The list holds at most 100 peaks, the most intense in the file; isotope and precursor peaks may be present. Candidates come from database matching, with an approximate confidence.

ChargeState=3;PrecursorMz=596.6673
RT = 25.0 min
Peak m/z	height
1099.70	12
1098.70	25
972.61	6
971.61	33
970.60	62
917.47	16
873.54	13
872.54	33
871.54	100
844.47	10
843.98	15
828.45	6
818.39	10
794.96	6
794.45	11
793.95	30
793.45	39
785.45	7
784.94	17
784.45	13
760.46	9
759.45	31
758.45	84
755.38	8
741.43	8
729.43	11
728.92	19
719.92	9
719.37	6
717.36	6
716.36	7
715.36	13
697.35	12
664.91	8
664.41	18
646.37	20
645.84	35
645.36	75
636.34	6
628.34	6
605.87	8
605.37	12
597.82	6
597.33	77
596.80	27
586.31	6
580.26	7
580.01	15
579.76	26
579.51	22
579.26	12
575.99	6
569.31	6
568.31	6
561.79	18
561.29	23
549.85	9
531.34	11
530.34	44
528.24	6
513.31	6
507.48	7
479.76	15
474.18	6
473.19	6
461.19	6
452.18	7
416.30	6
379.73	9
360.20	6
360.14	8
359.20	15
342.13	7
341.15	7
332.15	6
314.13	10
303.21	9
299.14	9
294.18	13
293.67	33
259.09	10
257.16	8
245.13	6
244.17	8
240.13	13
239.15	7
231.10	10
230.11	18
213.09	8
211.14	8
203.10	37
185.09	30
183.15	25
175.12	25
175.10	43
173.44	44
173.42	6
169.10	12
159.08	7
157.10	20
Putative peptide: TTEETQKVILDNLKR (99%)
PTMs: none | Theoretical neutral mass: 1786.9789 Da | Precursor mass error: +0.7 ppm | Matched intensity: 62% | Bonds covered: 13 of 14 | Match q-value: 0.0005 | Protein match: tRNA uridine 5-carboxymethylaminomethyl modification enzyme MnmG (mnmG, Q181S8) | Position in protein: 248-262 | Species: Clostridioides difficile | Measured neutral mass: 1786.980 Da | Order not fixed by the main ion series: T5-Q6
Labelled peaks: 175.10 -> a(2), 175.12 -> y(1), 185.09 -> b(2)-18, 203.10 -> b(2), 213.09 -> internal TE-18, 230.11 -> internal TQ, 231.10 -> internal TE, 257.16 -> y(4)-17^2, 259.09 -> internal EE, 303.21 -> y(2), 314.13 -> b(3)-18, 332.15 -> b(3), 342.13 -> internal TEE-18, 360.14 -> internal TEE, 379.73 -> y(6)^2, 416.30 -> y(3), 461.19 -> b(4), 513.31 -> y(4)-17, 530.34 -> y(4), 531.34 -> y(4) 13C, 549.85 -> y(9)^2, 605.37 -> y(10)-17^2, 605.87 -> y(10)-17^2 13C, 628.34 -> y(5)-17, 645.36 -> y(5), 664.41 -> y(11)^2, 664.91 -> y(11)^2 13C, 719.92 -> y(12)-18^2, 728.92 -> y(12)^2, 729.43 -> y(12)^2 13C, 741.43 -> y(6)-17, 758.45 -> y(6), 759.45 -> y(6) 13C, 760.46 -> y(6) 13C2, 784.45 -> y(13)-18^2, 784.94 -> y(13)-17^2, 793.45 -> y(13)^2, 793.95 -> y(13)^2 13C, 794.45 -> y(13)^2 13C2, 794.96 -> y(13)^2 13C3, 818.39 -> b(7), 843.98 -> y(14)^2, 844.47 -> y(14)^2 13C, 871.54 -> y(7), 872.54 -> y(7) 13C, 873.54 -> y(7) 13C2, 917.47 -> b(8), 970.60 -> y(8), 971.61 -> y(8) 13C, 972.61 -> y(8) 13C2, 1098.70 -> y(9), 1099.70 -> y(9) 13C

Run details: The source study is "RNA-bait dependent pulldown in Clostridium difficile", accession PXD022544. The sample comes from Clostridioides difficile 630. Experimental condition: strain: 630; material: cell lysate; extract: RNA-bait pull-down eluate (streptavidin beads). Protease for the digest: trypsin. Setup: Orbitrap Fusion, HCD.